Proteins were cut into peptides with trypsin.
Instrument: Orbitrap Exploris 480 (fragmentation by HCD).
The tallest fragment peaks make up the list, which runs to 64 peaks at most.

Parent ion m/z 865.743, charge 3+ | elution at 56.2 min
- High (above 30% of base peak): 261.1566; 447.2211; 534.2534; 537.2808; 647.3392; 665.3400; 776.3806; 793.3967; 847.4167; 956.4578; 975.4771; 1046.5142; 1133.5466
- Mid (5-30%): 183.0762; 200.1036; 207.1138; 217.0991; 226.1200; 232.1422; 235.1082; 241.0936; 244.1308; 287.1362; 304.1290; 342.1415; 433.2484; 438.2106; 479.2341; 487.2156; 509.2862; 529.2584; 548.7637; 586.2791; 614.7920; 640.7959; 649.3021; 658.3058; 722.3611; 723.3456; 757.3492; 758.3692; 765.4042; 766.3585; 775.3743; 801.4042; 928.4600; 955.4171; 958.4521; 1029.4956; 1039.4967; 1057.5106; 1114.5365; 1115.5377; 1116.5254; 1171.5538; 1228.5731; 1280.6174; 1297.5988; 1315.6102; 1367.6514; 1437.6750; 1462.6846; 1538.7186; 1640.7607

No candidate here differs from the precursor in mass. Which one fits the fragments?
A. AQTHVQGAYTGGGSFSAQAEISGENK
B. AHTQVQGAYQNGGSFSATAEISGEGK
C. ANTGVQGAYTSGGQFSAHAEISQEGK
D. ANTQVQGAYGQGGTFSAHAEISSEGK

Option: A; peptide: AQTHVQGAYTGGGSFSAQAEISGENK.

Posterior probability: 99%
Fragment annotation: 847.4167 -> y8, 534.2534 -> y5, 1133.5466 -> y11, 793.3967 -> b8, 956.4578 -> b9, 776.3806 -> y7, 1046.5142 -> y10, 647.3392 -> y6, 975.4771 -> y9, 447.2211 -> y4, 261.1566 -> y2, 537.2808 -> b5, 665.3400 -> b6, 958.4521 -> y9-NH3, 1297.5988 -> b14-H2O, 1057.5106 -> b10, 1280.6174 -> y12, 200.1036 -> b2, 1315.6102 -> b14, 649.3021 -> b14-H2O^2, 1228.5731 -> b13, 722.3611 -> b7, 438.2106 -> b4, 207.1138 -> int. AY-CO, 235.1082 -> int. AY, 1171.5538 -> b12, 479.2341 -> y9-H2O^2, 1039.4967 -> b10-H2O, 1115.5377 -> y11-H2O, 1116.5254 -> y11-NH3, 1114.5365 -> b11, 1538.7186 -> y16, 529.2584 -> b10^2, 766.3585 -> b16-H2O^2, 509.2862 -> a5, 586.2791 -> b12^2, 758.3692 -> y7-H2O, 658.3058 -> b14^2, 614.7920 -> b13^2, 928.4600 -> a9, 548.7637 -> b11-H2O^2, 287.1362 -> int. SAQ, 244.1308 -> y2-NH3, 1462.6846 -> b15, 765.4042 -> a8, 183.0762 -> b2-NH3, 1367.6514 -> y13, 1029.4956 -> y10-NH3